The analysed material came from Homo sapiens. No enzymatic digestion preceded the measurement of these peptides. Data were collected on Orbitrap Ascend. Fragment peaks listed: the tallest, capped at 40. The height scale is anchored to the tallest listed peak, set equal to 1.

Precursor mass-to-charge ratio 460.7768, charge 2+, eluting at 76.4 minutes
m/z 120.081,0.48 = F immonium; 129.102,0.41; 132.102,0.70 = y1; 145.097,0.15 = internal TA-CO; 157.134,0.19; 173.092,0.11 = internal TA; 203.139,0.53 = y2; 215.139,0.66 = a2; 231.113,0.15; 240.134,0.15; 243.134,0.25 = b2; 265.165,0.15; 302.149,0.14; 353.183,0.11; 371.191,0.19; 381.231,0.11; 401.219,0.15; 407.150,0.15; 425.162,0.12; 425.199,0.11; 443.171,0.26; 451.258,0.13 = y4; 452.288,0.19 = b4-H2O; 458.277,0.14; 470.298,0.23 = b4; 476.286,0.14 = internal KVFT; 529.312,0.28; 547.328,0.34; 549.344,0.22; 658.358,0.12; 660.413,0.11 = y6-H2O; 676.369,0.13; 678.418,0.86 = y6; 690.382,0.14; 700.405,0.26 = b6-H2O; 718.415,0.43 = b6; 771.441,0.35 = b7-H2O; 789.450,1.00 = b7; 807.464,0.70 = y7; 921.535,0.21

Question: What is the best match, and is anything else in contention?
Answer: {"LEKVFTAI": "almost certain, 99%"}